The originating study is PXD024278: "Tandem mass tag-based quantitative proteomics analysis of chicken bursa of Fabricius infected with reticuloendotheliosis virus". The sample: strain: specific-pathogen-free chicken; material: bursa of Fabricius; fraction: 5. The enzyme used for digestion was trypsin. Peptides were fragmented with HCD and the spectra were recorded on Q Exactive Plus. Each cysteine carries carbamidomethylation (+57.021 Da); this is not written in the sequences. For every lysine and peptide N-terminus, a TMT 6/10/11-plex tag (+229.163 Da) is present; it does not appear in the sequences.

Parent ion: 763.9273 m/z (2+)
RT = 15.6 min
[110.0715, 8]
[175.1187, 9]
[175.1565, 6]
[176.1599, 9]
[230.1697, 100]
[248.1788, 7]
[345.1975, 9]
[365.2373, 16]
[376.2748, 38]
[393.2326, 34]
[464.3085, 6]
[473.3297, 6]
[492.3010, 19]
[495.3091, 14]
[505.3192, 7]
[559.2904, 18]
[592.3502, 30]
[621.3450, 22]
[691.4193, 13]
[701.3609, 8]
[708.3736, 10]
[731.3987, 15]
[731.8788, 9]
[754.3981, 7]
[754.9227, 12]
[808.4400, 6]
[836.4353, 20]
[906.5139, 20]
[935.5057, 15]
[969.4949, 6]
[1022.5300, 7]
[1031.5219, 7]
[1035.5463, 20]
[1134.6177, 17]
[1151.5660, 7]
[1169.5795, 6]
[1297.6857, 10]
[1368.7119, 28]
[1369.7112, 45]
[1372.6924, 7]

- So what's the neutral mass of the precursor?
  1525.840 Da, i.e. (m/z − 1.00728) × 2.

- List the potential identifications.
  YVESQVSEK - high

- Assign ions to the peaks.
  230.17 = cleaved tag; 365.24 = a1; 376.27 = y1; 393.23 = b1; 464.31 = a2; 492.30 = b2; 505.32 = y2; 559.29 = y8-NH3^2; 592.35 = y3; 621.35 = b3; 691.42 = y4; 708.37 = b4; 754.92 = prec-H2O^2; 808.44 = a5; 836.44 = b5; 906.51 = y6; 935.51 = b6; 1022.53 = b7; 1035.55 = y7; 1134.62 = y8; 1151.57 = b8